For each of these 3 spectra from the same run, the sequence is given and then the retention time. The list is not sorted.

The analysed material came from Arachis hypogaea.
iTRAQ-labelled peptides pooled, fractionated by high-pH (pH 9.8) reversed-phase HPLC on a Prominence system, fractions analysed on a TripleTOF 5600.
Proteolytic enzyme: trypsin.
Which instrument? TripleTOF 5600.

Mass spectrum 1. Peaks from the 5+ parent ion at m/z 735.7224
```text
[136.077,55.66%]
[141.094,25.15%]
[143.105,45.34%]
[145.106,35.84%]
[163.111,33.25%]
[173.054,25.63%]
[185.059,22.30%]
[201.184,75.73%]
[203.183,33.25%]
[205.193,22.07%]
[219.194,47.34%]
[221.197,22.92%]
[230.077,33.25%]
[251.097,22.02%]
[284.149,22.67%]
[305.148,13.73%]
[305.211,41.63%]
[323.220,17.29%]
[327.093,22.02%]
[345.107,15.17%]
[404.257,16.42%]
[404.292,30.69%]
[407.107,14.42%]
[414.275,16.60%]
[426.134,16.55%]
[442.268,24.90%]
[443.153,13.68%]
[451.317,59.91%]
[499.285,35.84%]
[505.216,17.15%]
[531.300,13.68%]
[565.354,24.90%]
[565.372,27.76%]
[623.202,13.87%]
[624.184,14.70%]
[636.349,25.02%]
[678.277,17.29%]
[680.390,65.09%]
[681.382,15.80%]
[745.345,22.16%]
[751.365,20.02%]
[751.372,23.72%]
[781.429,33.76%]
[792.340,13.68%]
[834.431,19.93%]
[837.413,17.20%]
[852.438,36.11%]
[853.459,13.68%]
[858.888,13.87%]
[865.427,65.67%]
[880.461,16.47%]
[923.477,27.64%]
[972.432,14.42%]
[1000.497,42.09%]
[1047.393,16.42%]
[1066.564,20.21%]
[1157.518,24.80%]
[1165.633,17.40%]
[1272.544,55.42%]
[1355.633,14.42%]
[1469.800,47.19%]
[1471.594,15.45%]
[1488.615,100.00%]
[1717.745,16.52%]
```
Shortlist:
1) (itraq8)-HGHDNYEDTDLDNIDYDDNDAAGN(deam)DNK(itraq8) (prob. 95%)
Ions assigned:
- imm Y, 136.077
- cleaved tag, 305.211
- a1, 414.275
- b1, 442.268
- y1, 451.317
- b2, 499.285
- y2, 565.354
- b3, 636.349
- y3, 680.390
- b4, 751.372
- b11-H2O 2+, 792.340
- y5-H2O, 834.431
- y5, 852.438
- b12 2+, 858.888
- b5, 865.427
- y6, 923.477
- b14 2+, 972.432
- b7, 1157.518
- b8, 1272.544
- b10-NH3, 1471.594
- b10, 1488.615
tR = 13.7 min

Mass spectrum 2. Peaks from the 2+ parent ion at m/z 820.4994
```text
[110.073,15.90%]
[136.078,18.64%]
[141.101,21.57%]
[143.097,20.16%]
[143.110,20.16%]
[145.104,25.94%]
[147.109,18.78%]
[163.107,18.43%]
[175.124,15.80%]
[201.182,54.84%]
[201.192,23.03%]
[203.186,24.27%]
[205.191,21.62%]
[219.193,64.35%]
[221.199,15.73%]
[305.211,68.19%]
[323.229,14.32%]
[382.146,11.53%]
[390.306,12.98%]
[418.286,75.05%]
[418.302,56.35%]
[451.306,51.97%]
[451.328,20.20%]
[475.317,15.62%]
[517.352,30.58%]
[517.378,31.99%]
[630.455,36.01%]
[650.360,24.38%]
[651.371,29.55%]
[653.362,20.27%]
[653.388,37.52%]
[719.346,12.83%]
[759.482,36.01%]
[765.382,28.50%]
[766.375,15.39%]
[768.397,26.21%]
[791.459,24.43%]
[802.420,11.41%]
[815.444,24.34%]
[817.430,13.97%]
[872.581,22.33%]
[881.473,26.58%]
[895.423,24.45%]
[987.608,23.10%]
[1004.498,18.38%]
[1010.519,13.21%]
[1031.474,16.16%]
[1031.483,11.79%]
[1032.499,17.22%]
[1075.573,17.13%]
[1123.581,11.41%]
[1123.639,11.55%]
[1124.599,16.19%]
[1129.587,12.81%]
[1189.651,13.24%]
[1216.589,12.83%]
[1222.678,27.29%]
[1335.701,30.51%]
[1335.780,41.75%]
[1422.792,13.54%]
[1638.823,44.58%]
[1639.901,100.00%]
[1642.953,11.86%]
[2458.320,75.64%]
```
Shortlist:
1) (itraq8)-IVLELN(deam)SDK(itraq8) (prob. 98%)
Ions assigned:
- cleaved tag, 305.211
- a1, 390.306
- b1, 418.302
- b3, 630.455
- y3, 653.388
- b4, 759.482
- y4, 768.397
- b5, 872.581
- y5, 881.473
- b6, 987.608
- y6, 1010.519
- b8, 1189.651
- y8, 1222.678
tR = 24.6 min

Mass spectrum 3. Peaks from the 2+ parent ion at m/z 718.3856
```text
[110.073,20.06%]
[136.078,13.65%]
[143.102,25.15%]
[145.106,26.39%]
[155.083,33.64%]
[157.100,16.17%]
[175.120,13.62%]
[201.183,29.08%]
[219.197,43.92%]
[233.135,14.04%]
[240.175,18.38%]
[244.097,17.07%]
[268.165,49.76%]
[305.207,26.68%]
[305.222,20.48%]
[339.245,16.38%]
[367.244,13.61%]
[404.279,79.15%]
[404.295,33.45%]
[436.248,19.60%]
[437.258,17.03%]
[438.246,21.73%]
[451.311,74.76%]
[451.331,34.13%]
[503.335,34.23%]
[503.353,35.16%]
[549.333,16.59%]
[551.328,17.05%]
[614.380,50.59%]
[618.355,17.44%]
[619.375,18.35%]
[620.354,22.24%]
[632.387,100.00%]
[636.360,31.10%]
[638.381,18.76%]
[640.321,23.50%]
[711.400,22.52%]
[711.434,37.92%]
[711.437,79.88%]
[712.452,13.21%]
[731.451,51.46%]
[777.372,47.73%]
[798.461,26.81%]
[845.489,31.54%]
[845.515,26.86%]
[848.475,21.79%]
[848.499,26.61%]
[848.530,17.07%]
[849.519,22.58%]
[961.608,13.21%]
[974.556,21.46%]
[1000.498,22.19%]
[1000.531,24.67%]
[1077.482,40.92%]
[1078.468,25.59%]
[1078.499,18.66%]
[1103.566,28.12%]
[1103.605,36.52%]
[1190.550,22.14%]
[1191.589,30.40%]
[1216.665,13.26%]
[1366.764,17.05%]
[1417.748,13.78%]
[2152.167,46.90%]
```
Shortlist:
1) (itraq8)-VVEVNEELNS (prob. 99%)
Ions assigned:
- b1, 404.279
- b2, 503.353
- b3-H2O, 614.380
- b3, 632.387
- b4, 731.451
- b5, 845.515
- b6, 974.556
- b7, 1103.605
- b8, 1216.665
tR = 31.1 min